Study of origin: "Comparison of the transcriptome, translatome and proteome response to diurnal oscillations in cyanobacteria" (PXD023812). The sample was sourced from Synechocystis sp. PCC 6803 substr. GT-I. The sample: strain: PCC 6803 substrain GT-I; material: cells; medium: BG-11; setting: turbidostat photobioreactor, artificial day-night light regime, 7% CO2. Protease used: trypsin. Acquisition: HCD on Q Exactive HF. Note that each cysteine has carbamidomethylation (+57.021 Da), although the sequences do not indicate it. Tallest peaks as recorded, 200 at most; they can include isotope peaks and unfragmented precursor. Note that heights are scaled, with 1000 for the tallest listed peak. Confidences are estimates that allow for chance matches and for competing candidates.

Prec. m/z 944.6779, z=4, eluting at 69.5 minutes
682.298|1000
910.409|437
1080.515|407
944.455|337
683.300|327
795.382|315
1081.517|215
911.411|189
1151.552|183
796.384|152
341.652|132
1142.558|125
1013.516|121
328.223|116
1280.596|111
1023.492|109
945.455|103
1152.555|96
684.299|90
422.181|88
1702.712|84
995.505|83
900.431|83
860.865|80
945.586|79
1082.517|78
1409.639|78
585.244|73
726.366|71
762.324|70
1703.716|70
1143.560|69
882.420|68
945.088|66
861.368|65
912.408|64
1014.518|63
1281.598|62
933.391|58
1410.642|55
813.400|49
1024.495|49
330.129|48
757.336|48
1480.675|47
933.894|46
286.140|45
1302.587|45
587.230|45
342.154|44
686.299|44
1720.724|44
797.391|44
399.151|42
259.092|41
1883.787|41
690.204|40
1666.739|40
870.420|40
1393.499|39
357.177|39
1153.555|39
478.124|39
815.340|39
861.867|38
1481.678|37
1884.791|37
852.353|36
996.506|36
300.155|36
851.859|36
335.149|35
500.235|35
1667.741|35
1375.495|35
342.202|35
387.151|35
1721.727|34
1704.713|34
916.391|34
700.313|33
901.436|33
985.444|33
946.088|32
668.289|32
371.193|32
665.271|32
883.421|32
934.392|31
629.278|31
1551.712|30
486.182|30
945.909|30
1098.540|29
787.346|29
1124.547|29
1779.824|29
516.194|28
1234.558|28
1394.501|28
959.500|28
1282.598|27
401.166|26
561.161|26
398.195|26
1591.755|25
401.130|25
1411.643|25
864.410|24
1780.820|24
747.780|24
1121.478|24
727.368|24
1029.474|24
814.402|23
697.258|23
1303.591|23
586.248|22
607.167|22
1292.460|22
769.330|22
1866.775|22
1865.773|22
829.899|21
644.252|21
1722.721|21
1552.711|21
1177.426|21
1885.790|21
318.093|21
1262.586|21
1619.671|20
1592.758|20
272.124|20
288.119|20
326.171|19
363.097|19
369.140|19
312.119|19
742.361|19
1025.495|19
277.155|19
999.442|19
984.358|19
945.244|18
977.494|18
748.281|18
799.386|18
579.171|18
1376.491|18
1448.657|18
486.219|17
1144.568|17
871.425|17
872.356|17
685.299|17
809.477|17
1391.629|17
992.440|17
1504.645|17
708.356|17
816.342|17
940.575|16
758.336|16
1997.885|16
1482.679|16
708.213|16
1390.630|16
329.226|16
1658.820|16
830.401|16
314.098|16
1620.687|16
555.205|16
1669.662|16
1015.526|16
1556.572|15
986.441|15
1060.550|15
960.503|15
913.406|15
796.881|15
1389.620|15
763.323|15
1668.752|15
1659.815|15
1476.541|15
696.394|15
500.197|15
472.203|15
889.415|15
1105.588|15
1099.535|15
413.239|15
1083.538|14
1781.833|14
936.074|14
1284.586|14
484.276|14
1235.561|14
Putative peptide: LITPDGESSIECSDDTYILDAAEEAGLDLPYSCR
How sure: 0.99
Other possibilities: none
Molecular formula: C159H247N39O63S2
Monoisotopic mass: 3774.6764 Da
Precursor mass error: +1.6 ppm
Intensity explained: 72%
Bonds covered: 27 of 33
From protein: Ferredoxin-1 (petF, P27320)
Protein's organism: Synechocystis sp.
Peak identities:
259.09: int. EE
272.12: int. AAE
277.16: int. YI
286.14: int. GLD
300.16: int. LDA
312.12: int. AEE-H2O
318.09: int. SDD
326.17: int. DLP
328.22: b3
329.23: b3 M+1
330.13: int. AEE
335.15: y2
341.65: y5++
342.15: y5++ M+1
342.20: int. ILD
357.18: int. AGLD
363.10: int. CSD
371.19: int. LDAA
387.15: int. DAAE
398.20: y6++
399.15: int. PDGE
401.17: int. AAEE
413.24: int. ILDA
422.18: y3
478.12: int. CSDD
486.18: int. PDGES
585.24: y4
586.25: y4 M+1
665.27: y5-NH3
682.30: y5
683.30: y5 M+1
684.30: y5 M+2
685.30: y5 M+3
708.36: b7-H2O
726.37: b7
727.37: b7 M+1
795.38: y6
796.38: y6 M+1
797.39: y6 M+2
813.40: b8
814.40: b8 M+1
882.42: b9-H2O
883.42: b9-H2O M+1
900.43: b9
901.44: b9 M+1
910.41: y7
911.41: y7 M+1
912.41: y7 M+2
913.41: y7 M+3
995.51: b10-H2O
996.51: b10-H2O M+1
1013.52: b10
1014.52: b10 M+1
1015.53: b10 M+2
1023.49: y8
1024.50: y8 M+1
1025.50: y8 M+2
1080.52: y9
1081.52: y9 M+1
1082.52: y9 M+2
1124.55: b11-H2O
1142.56: b11
1143.56: b11 M+1
1144.57: b11 M+2
1151.55: y10
1152.56: y10 M+1
1153.56: y10 M+2
1262.59: y11-H2O
1280.60: y11
1281.60: y11 M+1
1282.60: y11 M+2
1284.59: b12-H2O
1302.59: b12
1303.59: b12 M+1
1389.62: b13
1390.63: b13 M+1
1391.63: y12-H2O
1409.64: y12
1410.64: y12 M+1
1411.64: y12 M+2
1480.68: y13
1481.68: y13 M+1
1482.68: y13 M+2
1504.65: b14
1551.71: y14
1552.71: y14 M+1
1619.67: b15
1620.69: b15 M+1
1666.74: y15
1667.74: y15 M+1
1668.75: y15 M+2
1702.71: b16-H2O
1703.72: b16-H2O M+1
1704.71: b16-H2O M+2
1720.72: b16
1721.73: b16 M+1
1722.72: b16 M+2
1779.82: y16
1780.82: y16 M+1
1781.83: y16 M+2
1865.77: b17-H2O
1866.78: b17-H2O M+1
1883.79: b17
1884.79: b17 M+1
1885.79: b17 M+2